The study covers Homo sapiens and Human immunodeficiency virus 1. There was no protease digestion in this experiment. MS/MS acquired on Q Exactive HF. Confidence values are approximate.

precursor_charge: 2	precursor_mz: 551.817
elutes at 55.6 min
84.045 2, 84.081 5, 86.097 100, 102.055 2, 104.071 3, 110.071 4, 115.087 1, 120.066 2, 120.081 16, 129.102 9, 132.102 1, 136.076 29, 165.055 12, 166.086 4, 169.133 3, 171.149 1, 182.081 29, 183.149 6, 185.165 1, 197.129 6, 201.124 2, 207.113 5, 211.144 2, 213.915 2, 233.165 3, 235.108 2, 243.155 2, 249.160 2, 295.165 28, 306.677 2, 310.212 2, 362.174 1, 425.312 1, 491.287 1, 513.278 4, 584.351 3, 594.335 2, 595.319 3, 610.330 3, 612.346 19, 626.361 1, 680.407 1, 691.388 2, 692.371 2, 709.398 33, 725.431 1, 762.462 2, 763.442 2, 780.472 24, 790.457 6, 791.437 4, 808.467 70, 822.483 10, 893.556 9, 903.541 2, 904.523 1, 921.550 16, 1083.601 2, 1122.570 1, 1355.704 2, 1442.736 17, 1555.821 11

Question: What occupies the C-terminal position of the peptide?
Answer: Tyrosine, Y.

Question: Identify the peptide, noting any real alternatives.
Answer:
#1 QIRDVPVLY (0.99)

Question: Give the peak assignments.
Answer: 86.097 is imm. L/I, 808.467 is b7, 709.398 is b6, 182.081 is y1, 136.076 is imm. Y, 295.165 is y2, 780.472 is a7, 612.346 is b5, 921.550 is b8, 893.556 is a8, 790.457 is b7-H2O, 197.129 is int. VP, 791.437 is b7-NH3, 513.278 is b4, 169.133 is int. VP-CO, 595.319 is b5-NH3, 584.351 is a5, 691.388 is b6-H2O, 84.045 is imm. Q-NH3, 903.541 is b8-H2O, 594.335 is b5-H2O, 306.677 is b5^2, 692.371 is b6-NH3, 310.212 is int. PVL, 904.523 is b8-NH3, 491.287 is y4

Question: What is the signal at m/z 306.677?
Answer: m/z 306.677 represents b5^2, namely the first 5 residues (QIRDV), charge 2+.

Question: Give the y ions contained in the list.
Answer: y1, y2 and y4.

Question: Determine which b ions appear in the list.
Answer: b4, b5, b6, b7 and b8.